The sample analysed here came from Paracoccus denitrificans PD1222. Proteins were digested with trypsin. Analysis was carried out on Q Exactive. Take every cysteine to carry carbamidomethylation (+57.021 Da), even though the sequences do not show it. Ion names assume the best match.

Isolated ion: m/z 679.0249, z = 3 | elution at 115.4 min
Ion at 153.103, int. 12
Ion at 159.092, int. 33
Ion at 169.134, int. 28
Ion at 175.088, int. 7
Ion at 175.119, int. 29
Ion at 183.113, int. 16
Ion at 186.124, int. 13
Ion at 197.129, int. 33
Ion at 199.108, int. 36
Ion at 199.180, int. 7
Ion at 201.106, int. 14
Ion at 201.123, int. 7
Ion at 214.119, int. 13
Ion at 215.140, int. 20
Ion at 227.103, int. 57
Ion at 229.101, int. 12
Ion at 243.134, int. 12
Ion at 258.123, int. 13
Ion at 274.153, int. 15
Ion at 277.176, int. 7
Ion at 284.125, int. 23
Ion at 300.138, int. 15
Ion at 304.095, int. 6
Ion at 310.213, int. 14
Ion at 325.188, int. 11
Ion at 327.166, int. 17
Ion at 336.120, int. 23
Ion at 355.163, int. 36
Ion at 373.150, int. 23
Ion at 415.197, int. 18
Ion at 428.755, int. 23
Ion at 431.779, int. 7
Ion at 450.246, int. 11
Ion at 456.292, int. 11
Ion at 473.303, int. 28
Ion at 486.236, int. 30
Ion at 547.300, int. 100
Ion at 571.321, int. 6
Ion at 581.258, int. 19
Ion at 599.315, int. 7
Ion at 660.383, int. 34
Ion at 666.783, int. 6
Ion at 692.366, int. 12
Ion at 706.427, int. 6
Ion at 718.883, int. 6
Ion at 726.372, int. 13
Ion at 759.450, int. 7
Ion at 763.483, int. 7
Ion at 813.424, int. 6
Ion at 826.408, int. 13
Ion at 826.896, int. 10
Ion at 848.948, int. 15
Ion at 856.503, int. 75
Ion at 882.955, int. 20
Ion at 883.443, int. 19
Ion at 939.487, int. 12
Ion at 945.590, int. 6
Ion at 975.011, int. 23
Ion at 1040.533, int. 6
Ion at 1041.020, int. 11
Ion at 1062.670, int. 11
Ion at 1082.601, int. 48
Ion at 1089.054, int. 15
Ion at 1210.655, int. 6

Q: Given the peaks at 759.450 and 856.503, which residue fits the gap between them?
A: A residue mass of 97.053, that of proline (P), matches the observed gap of 97.053.

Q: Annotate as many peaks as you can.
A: y1 = 175.119, y4 = 450.246, y5 = 547.300, y5++ = 274.153, y6 = 660.383, y7 = 759.450, y8 = 856.503, y8++ = 428.755, y10 = 1082.601, y12 = 1210.655, y14++ = 718.883, b3 = 415.197, b4 = 486.236, b5 = 599.315, a2 = 201.123, a5 = 571.321, internal PEG = 284.125, internal PVL = 310.213, internal PEGA = 355.163, internal DWA = 373.150, internal PEGAPE = 581.258, immonium W = 159.092

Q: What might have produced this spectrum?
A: LDWALPEGAPEPVLPAGFR [confident, 99%]

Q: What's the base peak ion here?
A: The peak at m/z 547.300 is assigned to y5, which represents the last 5 residues (PAGFR), charge 1+.

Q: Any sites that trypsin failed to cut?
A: Missed cleavages: none.

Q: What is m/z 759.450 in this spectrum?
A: The annotation at m/z 759.450 is y7, which stands for the last 7 residues (VLPAGFR), charge 1+.

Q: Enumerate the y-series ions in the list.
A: y1, y4, y5, y6, y7, y8, y10, y12 and y14.